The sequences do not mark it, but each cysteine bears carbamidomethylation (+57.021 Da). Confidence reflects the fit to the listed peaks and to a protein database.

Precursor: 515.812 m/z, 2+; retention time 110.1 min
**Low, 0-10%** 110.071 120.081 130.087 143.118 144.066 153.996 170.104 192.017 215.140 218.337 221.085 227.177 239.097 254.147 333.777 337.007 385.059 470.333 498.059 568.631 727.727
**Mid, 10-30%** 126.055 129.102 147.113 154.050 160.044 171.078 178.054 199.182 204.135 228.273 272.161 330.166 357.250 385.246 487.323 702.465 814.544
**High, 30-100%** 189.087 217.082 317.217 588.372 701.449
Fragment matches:
147.113	y1 +K
204.135	y2 +G
317.217	y3 +L
487.323	y5 +GL
588.372	y6 +T
701.449	y7 +L
814.544	y8 +I
217.082	b2 +SE
330.166	b3 +I
129.102	y1-H2O
130.087	y1-NH3
189.087	a2
199.182	int. IL-CO
215.140	int. LT
227.177	int. IL
272.161	int. LTG
385.246	int. ILTG
Candidate peptides:
#1 SEILTGLLGK: almost certain
Mods: none
Molecular formula: C46H83N11O15
Theoretical neutral mass: 1029.6070 Da
Termini: one end was not made by the enzyme
Order not shown by the fragments: S1-E2, G6-L7

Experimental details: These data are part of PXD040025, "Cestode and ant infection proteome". Species of origin: Temnothorax nylanderi. Digestion was done with trypsin. The instrument in this experiment was Q Exactive HF; ions were fragmented by HCD.